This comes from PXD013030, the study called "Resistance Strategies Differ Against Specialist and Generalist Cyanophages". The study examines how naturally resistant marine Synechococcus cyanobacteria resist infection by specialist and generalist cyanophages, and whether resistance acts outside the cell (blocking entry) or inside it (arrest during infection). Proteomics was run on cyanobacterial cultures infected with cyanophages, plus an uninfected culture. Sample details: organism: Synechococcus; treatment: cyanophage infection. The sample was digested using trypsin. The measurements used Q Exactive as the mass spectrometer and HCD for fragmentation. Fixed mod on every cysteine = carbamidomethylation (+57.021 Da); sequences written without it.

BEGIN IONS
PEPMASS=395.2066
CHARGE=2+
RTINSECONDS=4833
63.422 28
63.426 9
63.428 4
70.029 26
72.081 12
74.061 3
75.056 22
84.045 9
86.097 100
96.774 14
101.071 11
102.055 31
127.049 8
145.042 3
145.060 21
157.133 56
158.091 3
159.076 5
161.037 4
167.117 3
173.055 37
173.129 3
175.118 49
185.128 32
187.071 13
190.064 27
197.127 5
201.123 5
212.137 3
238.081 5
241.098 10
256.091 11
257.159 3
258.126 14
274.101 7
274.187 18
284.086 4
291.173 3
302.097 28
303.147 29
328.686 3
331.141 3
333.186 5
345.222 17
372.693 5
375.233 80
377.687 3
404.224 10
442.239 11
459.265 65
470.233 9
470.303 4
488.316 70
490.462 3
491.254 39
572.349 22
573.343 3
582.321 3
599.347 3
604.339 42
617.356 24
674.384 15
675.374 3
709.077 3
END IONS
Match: DGQ[+0.9840]ITVR, almost certain, 99%
Modifications: deamidation on Q3
Formula: C32H56N10O13
Calculated monoisotopic mass: 788.4028 Da
Mass error: -5.3 ppm
Cleavages seen: 6 of 6
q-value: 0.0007
Stretches of unproven order: none
Assigned peaks: 72.081 Imm-V, 74.061 Imm-T, 86.097 Imm-L/I, 145.060 a2, 158.091 y1-NH3, 159.076 internal-GQ[+0.9840]-CO, 173.055 b2, 173.129 internal-TV-CO, 175.118 y1, 187.071 internal-GQ[+0.9840], 201.123 internal-TV, 257.159 y2-NH3, 274.101 a3, 274.187 y2, 284.086 b3-H2O, 302.097 b3, 328.686 y6-H2O++, 375.233 y3, 470.303 y4-H2O, 488.316 y4, 599.347 y5-H2O, 617.356 y5, 674.384 y6